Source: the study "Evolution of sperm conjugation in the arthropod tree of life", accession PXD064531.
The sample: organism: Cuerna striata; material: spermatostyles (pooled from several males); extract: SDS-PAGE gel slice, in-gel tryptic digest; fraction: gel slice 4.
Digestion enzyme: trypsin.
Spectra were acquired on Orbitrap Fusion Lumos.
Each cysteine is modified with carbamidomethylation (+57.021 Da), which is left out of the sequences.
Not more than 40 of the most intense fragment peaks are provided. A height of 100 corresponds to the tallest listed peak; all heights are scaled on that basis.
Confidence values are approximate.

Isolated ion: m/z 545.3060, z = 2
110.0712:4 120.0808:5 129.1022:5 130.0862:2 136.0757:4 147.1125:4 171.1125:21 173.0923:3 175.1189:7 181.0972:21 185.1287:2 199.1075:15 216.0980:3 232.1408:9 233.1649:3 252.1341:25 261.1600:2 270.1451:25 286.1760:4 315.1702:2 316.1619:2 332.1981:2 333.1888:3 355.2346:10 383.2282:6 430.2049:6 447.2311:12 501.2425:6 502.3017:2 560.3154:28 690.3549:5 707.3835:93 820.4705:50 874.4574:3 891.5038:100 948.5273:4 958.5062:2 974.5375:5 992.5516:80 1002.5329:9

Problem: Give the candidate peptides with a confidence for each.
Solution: PTAIFINTGR
Probability: 99%

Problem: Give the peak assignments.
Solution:
175.1189 y1
232.1408 y2
333.1888 y3
447.2311 y4
560.3154 y5
707.3835 y6
820.4705 y7
891.5038 y8
992.5516 y9
199.1075 b2
270.1451 b3
383.2282 b4
316.1619 y3-17
430.2049 y4-17
690.3549 y6-17
974.5375 y9-18
181.0972 b2-18
252.1341 b3-18
171.1125 a2
355.2346 a4
173.0923 internal TA
185.1287 internal AI
216.0980 internal NT
233.1649 internal IF-28
261.1600 internal IF
286.1760 internal TAI
332.1981 internal AIF
120.0808 imm(F)

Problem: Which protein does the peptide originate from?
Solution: Glyoxylate reductase/hydroxypyruvate reductase (g.21840, A0A1B6G5C5, Cuerna arida), residues 99 to 108.

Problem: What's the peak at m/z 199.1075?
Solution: Assignment for m/z 199.1075: b2, i.e. the first 2 residues (PT), charge 1+.